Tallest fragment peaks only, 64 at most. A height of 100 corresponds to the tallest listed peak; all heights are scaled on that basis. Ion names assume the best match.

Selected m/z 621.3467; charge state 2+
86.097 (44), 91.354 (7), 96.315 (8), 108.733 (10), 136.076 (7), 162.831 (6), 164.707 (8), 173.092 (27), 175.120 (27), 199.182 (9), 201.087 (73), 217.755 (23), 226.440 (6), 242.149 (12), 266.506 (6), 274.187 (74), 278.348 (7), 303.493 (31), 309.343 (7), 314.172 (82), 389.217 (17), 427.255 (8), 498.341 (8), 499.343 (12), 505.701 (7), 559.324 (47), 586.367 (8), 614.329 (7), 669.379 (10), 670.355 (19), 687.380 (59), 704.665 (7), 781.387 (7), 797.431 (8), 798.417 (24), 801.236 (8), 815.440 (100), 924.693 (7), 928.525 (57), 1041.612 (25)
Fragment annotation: y1 at 175.120 | y2 at 274.187 | y3 at 389.217 | y5 at 559.324 | y6 at 687.380 | y7 at 815.440 | y8 at 928.525 | y9 at 1041.612 | b2 at 201.087 | b3 at 314.172 | b4 at 427.255 | y6-NH3 at 670.355 | y7-H2O at 797.431 | y7-NH3 at 798.417 | a2 at 173.092 | LQ internal at 242.149 | L/I immonium at 86.097
Proposed sequence: AELLQQGIDVR
Certainty: 0.99
Modifications: none
Chemical formula: C53H92N16O18
Theoretical neutral mass: 1240.6776 Da
Mass error: +1.0 ppm
Share of listed intensity explained: 76%
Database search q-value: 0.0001
Species: Drosophila melanogaster
Order not fixed by the main ion series: A1-E2, G7-I8

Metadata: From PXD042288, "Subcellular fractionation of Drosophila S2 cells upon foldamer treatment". This one is from Drosophila melanogaster. Cells were separated with a subcellular protein fractionation kit with an adapted MNase step, then digested by iST with SP3. Peptides were run on nanoLC C18 with a 50-min gradient and DDA on a Q Exactive HF or Orbitrap Exploris 480. Recorded for this sample: material: cultured cells; medium: Schneider's Drosophila medium; time: 48 h. Digested with trypsin. Acquisition: HCD on Q Exactive HF.